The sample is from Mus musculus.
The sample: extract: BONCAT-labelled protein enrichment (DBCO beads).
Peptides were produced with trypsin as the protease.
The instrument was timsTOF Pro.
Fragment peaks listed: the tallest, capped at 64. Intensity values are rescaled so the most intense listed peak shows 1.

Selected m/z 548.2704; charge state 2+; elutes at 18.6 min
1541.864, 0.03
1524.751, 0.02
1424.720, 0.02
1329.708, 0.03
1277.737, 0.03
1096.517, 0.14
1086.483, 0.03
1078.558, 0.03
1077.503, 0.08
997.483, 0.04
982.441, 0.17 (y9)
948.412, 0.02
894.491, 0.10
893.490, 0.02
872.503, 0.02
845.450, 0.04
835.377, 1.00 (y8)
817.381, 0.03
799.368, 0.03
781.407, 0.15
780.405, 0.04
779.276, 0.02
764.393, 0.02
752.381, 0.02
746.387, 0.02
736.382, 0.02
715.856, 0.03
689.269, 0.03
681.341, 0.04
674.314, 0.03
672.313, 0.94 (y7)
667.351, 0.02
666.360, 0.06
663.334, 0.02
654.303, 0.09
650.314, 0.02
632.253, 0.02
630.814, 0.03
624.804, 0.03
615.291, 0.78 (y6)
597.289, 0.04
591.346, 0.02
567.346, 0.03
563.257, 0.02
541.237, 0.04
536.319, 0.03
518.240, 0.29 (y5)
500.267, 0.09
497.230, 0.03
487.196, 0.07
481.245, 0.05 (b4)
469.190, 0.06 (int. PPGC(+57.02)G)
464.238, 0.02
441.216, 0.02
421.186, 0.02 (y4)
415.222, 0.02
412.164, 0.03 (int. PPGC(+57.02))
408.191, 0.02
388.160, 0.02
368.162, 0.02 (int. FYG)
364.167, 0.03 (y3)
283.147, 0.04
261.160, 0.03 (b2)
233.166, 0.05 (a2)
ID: LFYGPPGC(+57.02)GK
How sure: 99%
Mods: carbamidomethylation on C8
Explained intensity: 65%
Backbone bonds with an ion: 7 of 9
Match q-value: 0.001
Protein match: Transitional endoplasmic reticulum ATPase (Vcp, Q01853)
Residues: 515-524
Species: Mus musculus